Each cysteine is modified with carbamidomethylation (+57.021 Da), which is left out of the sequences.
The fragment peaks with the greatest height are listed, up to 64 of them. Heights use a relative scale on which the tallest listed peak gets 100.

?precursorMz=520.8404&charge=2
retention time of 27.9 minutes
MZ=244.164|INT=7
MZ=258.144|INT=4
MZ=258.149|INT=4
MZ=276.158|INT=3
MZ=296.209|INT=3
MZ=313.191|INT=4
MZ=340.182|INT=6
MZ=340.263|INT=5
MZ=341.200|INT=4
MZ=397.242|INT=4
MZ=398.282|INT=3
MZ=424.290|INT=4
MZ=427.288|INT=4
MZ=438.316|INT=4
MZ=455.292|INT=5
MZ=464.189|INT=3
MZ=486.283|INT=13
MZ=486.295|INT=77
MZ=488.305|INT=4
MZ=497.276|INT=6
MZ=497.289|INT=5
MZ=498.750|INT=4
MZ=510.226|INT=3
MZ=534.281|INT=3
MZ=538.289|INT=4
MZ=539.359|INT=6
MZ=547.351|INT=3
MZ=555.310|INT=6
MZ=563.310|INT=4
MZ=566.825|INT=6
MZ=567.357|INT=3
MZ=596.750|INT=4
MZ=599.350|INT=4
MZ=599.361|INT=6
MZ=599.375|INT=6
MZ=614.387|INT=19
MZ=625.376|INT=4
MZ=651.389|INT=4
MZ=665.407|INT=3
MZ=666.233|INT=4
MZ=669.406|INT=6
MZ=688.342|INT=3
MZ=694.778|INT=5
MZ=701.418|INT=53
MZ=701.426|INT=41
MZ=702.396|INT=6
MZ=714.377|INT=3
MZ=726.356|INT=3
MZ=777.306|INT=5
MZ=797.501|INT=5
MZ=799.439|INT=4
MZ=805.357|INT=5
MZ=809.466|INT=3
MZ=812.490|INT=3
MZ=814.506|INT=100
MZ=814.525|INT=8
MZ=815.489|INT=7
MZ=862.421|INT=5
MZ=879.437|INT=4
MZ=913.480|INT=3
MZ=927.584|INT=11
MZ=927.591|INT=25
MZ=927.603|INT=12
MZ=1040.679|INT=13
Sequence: ILLSKPLEK
Estimated confidence: very high, 99%
Modified residues: none | Elemental formula: C49H89N11O13 | Monoisotopic mass: 1039.6641 Da | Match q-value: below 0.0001 | Taxon: Chryseobacterium nematophagum
Fragment ions:
mz,ion
276.158,y2
486.295,y4
614.387,y5
701.418,y6
814.506,y7
927.591,y8
340.263,b3
427.288,b4
258.144,y2-H2O
455.292,y8-H2O++
1040.679,precursor
313.191,int SKP

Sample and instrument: Organism(s): Chryseobacterium nematophagum. Sample conditions: material: culture supernatant (secreted proteins); time: overnight culture; extract: TCA precipitation. Cleaved with trypsin. Acquired on timsTOF HT.